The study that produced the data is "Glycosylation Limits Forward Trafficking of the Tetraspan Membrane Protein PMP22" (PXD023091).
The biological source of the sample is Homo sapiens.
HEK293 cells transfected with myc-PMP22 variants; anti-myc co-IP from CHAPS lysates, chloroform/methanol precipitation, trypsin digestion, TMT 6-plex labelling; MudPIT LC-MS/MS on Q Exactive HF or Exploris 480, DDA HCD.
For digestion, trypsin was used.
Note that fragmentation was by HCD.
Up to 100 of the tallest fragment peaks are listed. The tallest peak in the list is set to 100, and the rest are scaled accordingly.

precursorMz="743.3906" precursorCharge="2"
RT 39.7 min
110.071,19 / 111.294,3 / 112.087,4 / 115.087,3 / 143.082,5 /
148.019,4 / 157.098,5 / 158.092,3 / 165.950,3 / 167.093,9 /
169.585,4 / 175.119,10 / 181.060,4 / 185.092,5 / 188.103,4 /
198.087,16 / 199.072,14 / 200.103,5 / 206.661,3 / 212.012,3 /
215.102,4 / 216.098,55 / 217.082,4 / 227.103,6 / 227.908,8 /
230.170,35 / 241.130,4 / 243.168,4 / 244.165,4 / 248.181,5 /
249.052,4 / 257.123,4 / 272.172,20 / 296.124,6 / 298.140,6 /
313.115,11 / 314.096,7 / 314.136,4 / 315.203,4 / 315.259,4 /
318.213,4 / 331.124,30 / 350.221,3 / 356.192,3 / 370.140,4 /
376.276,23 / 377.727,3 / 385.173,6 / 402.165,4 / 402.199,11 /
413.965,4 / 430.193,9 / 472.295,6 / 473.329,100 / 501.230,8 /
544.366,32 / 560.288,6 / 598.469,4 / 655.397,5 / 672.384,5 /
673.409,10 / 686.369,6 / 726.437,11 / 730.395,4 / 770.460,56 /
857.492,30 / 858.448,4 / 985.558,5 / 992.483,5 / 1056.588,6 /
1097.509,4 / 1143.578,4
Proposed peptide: NTDVAQSPEAPK(+229.16)
Confidence in the match: 99%
Mods: a TMT 6/10/11-plex tag on K12
Formula: C60[13C]4H105N16[15N]O23
Explained intensity: 71%
Cleavages seen: 11 of 11
Protein match: Ribosome-binding protein 1 (RRBP1, Q9P2E9)
Protein positions: 609-620
Stretches of unproven order: none
Fragment matches: [(157.098, "int. SP-CO"), (185.092, "int. SP"), (188.103, "a2"), (198.087, "b2-H2O"), (199.072, "b2-NH3"), (200.103, "int. AQ"), (215.102, "int. DV"), (216.098, "b2"), (217.082, "int. TD"), (227.103, "int. PE"), (230.170, "intact tag"), (296.124, "int. SPE-H2O"), (298.140, "int. PEA"), (313.115, "b3-H2O"), (314.096, "b3-NH3"), (314.136, "int. SPE"), (331.124, "b3"), (376.276, "y1"), (385.173, "int. SPEA"), (402.199, "a4"), (430.193, "b4"), (473.329, "y2"), (501.230, "b5"), (544.366, "y3"), (655.397, "y4-H2O"), (673.409, "y4"), (686.369, "y11++"), (770.460, "y5"), (857.492, "y6"), (985.558, "y7"), (1056.588, "y8")]